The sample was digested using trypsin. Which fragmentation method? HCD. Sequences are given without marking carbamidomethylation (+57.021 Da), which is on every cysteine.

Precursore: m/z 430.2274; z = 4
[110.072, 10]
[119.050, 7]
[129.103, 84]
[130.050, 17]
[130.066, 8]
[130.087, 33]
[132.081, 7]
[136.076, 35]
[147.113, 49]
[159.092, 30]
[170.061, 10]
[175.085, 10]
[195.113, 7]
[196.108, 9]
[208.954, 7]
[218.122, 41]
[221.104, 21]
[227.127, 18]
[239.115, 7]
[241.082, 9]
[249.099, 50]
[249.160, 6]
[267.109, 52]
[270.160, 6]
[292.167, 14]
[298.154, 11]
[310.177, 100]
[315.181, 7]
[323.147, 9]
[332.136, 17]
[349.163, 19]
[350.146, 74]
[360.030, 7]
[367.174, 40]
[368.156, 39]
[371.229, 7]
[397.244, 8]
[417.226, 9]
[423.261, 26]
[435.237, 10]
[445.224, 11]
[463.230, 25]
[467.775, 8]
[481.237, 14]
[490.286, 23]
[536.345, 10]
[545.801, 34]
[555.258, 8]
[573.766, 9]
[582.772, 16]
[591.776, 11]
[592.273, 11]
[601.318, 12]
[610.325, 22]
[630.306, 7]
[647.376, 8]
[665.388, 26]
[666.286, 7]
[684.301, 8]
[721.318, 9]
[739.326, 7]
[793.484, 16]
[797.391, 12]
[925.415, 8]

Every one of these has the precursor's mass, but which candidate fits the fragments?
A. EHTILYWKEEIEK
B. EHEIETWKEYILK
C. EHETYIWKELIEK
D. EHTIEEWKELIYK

D fits best.

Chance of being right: 0.99
Annotated peaks: 310.177 [y2] | 129.103 [y1-18] | 350.146 [b3-18] | 267.109 [b2] | 249.099 [b2-18] | 147.113 [y1] | 368.156 [b3] | 136.076 [imm Y] | 545.801 [y8-18^2] | 130.087 [y1-17] | 159.092 [imm W] | 665.388 [y5] | 423.261 [y3] | 463.230 [b4-18] | 490.286 [y7^2] | 610.325 [y9-18^2] | 793.484 [y6] | 582.772 [b9-18^2] | 292.167 [y2-18] | 481.237 [b4] | 592.273 [b5-18] | 591.776 [b9^2] | 110.072 [imm H] | 536.345 [y4] | 721.318 [b6-18] | 647.376 [y5-18] | 925.415 [b7] | 397.244 [y6^2] | 371.229 [int KEL] | 315.181 [int WK] | 739.326 [b6] | 239.115 [a2]